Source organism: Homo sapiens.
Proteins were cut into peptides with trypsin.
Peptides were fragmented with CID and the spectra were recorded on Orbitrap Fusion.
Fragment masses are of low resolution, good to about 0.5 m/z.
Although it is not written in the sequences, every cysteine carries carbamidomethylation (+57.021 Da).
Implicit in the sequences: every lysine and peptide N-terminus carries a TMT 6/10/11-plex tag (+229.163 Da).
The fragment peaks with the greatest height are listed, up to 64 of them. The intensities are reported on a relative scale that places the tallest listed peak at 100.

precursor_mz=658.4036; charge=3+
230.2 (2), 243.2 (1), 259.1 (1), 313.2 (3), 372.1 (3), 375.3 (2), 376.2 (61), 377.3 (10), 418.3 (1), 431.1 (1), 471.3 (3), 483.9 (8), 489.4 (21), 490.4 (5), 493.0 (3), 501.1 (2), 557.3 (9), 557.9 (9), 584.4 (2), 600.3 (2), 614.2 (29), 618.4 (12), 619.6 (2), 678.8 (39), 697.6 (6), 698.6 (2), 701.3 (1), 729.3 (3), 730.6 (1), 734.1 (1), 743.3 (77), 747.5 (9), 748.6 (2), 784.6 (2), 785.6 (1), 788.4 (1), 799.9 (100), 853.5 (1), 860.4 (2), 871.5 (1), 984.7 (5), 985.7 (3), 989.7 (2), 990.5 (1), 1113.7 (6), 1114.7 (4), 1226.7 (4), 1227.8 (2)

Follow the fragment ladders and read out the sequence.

The precursor has m/z 658.4036 and charge 3+, which gives a neutral mass of 1972.189 Da.

Take water plus a proton (19.018) as the start and read the y series from the C-terminus:
y1 376.2: +357.2 = K(+229.16)
y2 489.4: +113.2 = L/I
y3 618.4: +129.0 = E
y4 747.5: +129.1 = E
y5 860.4: +112.9 = L/I
From the final y ion to the whole peptide (MH+): 1112.8 = a stretch that the mass alone does not identify

b series (read from the N-terminus; start 1.007, a proton):
b(n) 471.3: +470.3 = a gap (could be L/I + Q, after taking off the terminal +229.16, in either order)
b(n) 584.4: +113.1 = L/I
b(n) 697.6: +113.2 = L/I
b(n) 784.6: +87.0 = S
b(n) 984.7: +200.1 = a gap (could be A + E, or L/I + S, or T + V, in either order)
b(n) 1113.7: +129.0 = E
b(n) 1226.7: +113.0 = L/I

What the steps support is <gap 470.3>LLS<gap 200.1>ELEELK; they leave the rest open. Read L as L or I.

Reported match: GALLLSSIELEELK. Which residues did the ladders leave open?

- (tmt)-GAL: calculated 470.306, observed 470.3
- SI: calculated 200.116, observed 200.1
Total: 1972.186 Da calculated, 1972.189 Da from the precursor.

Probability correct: 99%
Matched peaks: y1 376.2, y2 489.4, y3 618.4, y4 747.5, y5 860.4, b3 471.3, b4 584.4, b5 697.6, b6 784.6, b8 984.7, b8^2+ 493.0, b9 1113.7, b9^2+ 557.3, b10 1226.7, b10^2+ 614.2, b11^2+ 678.8, b12^2+ 743.3, b13^2+ 799.9, b8-H2O^2+ 483.9, y1 isotope 377.3, y2 isotope 490.4, y3 isotope 619.6, b5 isotope 698.6, y4 isotope 748.6, b6 isotope 785.6, b8 isotope 985.7, b9 isotope 1114.7, b10 isotope 1227.8